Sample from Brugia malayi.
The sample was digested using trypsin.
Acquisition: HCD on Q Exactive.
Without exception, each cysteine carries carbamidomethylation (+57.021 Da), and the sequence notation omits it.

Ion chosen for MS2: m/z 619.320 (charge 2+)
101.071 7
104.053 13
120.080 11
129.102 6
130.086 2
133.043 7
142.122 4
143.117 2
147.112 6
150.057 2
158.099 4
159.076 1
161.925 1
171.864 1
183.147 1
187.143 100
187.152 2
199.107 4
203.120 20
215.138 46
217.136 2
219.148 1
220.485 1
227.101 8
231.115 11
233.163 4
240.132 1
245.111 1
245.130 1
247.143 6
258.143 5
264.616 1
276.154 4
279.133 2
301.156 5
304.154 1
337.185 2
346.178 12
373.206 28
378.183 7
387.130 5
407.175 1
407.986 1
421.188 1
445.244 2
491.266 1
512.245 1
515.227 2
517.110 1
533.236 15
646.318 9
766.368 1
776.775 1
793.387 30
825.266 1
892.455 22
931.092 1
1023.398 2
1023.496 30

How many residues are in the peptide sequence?
Peptide length = 10 residues.

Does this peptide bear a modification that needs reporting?
No, nothing to report.

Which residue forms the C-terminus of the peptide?
The residue is lysine (K).

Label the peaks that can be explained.
y1 (147.11), y2 (276.15), y3 (373.21), y4 (533.24), y5 (646.32), y6 (793.39), y7 (892.46), y8 (1023.50), y8^2 (512.25), b2 (215.14), b3 (346.18), b4 (445.24), y1-H2O (129.10), y1-NH3 (130.09), y2-H2O (258.14), y4-H2O (515.23), a2 (187.14), int. PE-CO (199.11), int. MV-CO (203.12), int. LM-CO (217.14), int. VF-CO (219.15), int. PE (227.10), int. MV (231.12), int. LM (245.13), int. VF (247.14), int. MVF (378.18), int. CPE (387.13), int. FLC (421.19), int. LMVF (491.27), imm(M) (104.05), imm(F) (120.08), imm(C(cam)) (133.04)

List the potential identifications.
TLMVFLCPEK
Probability: 0.99

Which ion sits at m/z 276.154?
m/z 276.154: y2, the last 2 residues (EK), charge 1+.

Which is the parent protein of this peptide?
Galectin (bma-lec-1, A0A0K0JMF7), residues 163 to 172.

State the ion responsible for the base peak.
The peak at m/z 187.143 is assigned to a2, which represents the first 2 residues (TL), charge 1+, minus CO.

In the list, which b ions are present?
b2, b3 and b4.